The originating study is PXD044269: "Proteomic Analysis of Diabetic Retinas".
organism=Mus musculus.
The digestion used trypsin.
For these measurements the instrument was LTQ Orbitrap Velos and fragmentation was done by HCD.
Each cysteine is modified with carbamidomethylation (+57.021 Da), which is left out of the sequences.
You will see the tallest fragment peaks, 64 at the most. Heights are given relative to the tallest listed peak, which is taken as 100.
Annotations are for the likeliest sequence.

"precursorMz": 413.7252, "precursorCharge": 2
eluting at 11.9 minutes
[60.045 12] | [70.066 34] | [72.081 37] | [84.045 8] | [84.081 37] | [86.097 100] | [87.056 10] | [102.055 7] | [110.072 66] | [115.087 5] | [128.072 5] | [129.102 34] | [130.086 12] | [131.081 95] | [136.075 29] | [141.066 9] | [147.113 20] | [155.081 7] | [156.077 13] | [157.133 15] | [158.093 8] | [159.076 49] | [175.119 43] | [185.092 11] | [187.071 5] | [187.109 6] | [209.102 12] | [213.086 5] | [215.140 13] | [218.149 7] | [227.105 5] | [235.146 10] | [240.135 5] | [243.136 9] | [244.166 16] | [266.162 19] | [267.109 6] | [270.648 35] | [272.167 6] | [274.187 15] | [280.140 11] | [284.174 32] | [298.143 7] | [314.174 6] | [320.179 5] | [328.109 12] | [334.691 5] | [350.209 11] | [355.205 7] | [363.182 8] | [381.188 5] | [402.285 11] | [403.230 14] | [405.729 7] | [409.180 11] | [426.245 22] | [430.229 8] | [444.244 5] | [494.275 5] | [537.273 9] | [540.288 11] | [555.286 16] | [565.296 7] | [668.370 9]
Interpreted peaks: 147.113 (y1 +K), 284.174 (y2 +H), 355.205 (y3 +A), 426.245 (y4 +A), 555.286 (y5 +E), 668.370 (y6 +L), 334.691 (y6²⁺), 159.076 (b2 +SA), 129.102 (y1-H2O), 130.086 (y1-NH3), 266.162 (y2-H2O), 537.273 (y5-H2O), 141.066 (b2-H2O), 60.045 (a1), 131.081 (a2), 244.166 (a3), 209.102 (int AH), 215.140 (int LE-CO), 243.136 (int LE), 280.140 (int AAH), 409.180 (int EAAH), 84.045 (immonium E-H2O), 84.081 (immonium K-NH3), 86.097 (immonium L/I), 102.055 (immonium E), 110.072 (immonium H)
Interpretation: SALEAAHK
Probability: 99%
Also possible: none close
Mods: none | Chemical formula: C35H59N11O12 | Share of listed intensity explained: 59% | Source protein: Alcohol dehydrogenase class-3 (Adh5, P28474) | Protein's organism: Mus musculus | Measured neutral mass: 825.436 Da